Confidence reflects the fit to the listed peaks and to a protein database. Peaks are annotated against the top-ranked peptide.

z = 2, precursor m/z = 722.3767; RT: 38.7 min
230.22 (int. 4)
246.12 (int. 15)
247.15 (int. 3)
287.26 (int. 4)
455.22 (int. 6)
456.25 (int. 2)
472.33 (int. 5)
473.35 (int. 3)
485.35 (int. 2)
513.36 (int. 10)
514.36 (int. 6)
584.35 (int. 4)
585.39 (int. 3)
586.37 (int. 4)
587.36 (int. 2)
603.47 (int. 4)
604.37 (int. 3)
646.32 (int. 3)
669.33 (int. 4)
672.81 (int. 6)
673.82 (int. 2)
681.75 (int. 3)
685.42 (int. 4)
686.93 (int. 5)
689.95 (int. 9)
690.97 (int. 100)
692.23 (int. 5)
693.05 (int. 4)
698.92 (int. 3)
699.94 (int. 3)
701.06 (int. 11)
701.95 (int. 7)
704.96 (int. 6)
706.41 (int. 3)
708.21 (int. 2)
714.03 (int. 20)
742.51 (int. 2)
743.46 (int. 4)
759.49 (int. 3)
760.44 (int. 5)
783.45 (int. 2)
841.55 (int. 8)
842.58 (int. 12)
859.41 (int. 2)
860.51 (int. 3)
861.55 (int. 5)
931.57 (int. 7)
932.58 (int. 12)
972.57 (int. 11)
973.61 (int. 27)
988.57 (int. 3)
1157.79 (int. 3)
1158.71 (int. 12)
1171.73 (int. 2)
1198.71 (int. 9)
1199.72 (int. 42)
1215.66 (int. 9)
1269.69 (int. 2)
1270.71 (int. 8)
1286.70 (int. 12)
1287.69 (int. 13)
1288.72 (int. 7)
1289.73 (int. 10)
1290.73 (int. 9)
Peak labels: 246.12 y(2) +AR; 472.33 y(4) +PE; 603.47 y(5) +M; 759.49 y(7) +GV; 860.51 y(8) +T; 931.57 y(9) +A; 287.26 b(1) +(tmt)-G; 513.36 b(3) +PE; 584.35 b(4) +A; 841.55 b(7) +TGV; 972.57 b(8) +M; 1198.71 b(10) +PE; 1269.69 b(11) +A; 455.22 y(4)-NH3; 586.37 y(5)-NH3; 842.58 y(8)-H2O; 485.35 a(3); 456.25 y(4)-NH3 13C
Putative peptide: (tmt)-GPEATGVMPEAR [99%]
PTMs: a TMT 6/10/11-plex tag on the N-terminus | Formula: C58[13C]4H103N16[15N]O20S | Calculated mass: 1442.7391 Da | Bond coverage: 8 of 11 | From protein: EH domain-binding protein 1-like protein 1 (EHBP1L1, Q8N3D4) | Position in protein: 439-450 | Precursor neutral mass: 1442.739 Da

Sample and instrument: The material is from Homo sapiens. Sample conditions: run type: fraction series; strain: Jurkat; material: cells; health: T-cell acute lymphoblastic leukemia cell line; time: 4 hours; tmt channels: vehicle (DMSO) x3, ALV1 1 µM, ALV2 1 µM; fraction: 12. Protein cleavage by trypsin. The spectra come from Orbitrap Fusion Lumos, and fragmentation was by CID. Expect fragment mass errors of up to 0.5 m/z.